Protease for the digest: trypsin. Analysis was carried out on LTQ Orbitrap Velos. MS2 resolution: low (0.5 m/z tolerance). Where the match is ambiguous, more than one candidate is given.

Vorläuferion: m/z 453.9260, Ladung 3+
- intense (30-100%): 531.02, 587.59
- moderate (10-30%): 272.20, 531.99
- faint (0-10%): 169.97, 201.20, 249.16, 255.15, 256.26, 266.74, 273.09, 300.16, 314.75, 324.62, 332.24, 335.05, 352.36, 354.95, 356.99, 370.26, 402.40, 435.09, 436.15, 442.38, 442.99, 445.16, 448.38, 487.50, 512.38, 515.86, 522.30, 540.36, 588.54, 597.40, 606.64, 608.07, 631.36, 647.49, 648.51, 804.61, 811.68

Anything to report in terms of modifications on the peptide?
No.

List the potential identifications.
WISGIGVDSIGKK
ID confidence: firm
Could also be: none

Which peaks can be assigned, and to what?
ion	m/z
y(5)^2	266.74
a(2)	272.20
b(2)	300.16
y(3)	332.24
y(8)^2	402.40
y(10)^2	487.50
y(11)^2	531.02
y(12)^2	587.59
y(6)	647.49
y(6) M+1	648.51

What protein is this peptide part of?
Uncharacterized protein (D5086_020631, A0ACC4BLY2), residues 449 to 461; the same sequence is also encoded elsewhere (other genes: 1).

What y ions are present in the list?
y3, y5, y6, y8, y10, y11 and y12.